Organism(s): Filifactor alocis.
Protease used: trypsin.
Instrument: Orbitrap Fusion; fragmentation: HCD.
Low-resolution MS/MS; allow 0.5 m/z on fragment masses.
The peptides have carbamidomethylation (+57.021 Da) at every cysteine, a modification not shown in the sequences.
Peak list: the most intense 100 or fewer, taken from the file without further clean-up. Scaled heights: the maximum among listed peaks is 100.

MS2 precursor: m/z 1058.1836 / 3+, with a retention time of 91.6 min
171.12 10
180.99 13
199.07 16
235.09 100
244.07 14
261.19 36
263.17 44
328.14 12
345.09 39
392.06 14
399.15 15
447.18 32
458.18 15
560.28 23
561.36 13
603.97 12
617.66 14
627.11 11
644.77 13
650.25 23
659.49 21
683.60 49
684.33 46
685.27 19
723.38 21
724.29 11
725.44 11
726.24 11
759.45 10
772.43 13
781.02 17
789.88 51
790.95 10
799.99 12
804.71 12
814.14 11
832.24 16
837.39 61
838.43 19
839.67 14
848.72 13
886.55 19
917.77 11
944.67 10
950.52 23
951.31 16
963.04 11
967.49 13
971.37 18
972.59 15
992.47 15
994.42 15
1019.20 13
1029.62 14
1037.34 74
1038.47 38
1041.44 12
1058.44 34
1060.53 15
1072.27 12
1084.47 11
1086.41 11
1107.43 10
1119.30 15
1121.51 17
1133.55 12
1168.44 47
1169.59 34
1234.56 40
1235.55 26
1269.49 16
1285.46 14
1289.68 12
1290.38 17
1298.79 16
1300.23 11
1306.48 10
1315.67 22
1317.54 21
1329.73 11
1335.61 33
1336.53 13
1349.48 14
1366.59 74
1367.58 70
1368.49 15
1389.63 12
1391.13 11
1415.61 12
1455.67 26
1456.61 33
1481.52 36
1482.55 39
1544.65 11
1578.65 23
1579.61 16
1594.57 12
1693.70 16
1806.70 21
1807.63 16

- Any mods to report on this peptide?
  No, there is none to report.

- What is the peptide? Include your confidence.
  YVETTEIREITNEIDPTMSINYLGENK - 0.99

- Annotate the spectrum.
  a2: 235.09
y2-NH3: 244.07
y2: 261.19
b2: 263.17
b3: 392.06
y4: 447.18
y5: 560.28
b10++: 617.66
y6 or b6: 723.38
b12++: 725.44
b13-H2O++: 781.02
b13++: 789.88
y7: 837.39
y7 M+1: 838.43
y8: 950.52
b8: 992.47
y9: 1037.34
y9 M+1: 1038.47
b9: 1121.51
y10: 1168.44
y10 M+1: 1169.59
b10: 1234.56
b10 M+1: 1235.55
y11: 1269.49
y22++: 1290.38
b11-H2O: 1317.54
b11: 1335.61
b11 M+1: 1336.53
y12-NH3: 1349.48
y12: 1366.59
y12 M+1: 1367.58
y24++: 1391.13
y25++: 1455.67
b25++: 1456.61
y13: 1481.52
y13 M+1: 1482.55
b13: 1578.65
b13 M+1: 1579.61
y14: 1594.57
b15: 1806.70
b15 M+1: 1807.63

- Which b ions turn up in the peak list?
  b2, b3, b8, b9, b10, b11, b12, b13, b15 and b25.

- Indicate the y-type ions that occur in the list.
  y2, y4, y5, y7, y8, y9, y10, y11, y12, y13, y14, y22, y24 and y25.

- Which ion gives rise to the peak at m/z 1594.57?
  Identity of m/z 1594.57: y14 - the last 14 residues (IDPTMSINYLGENK), charge 1+.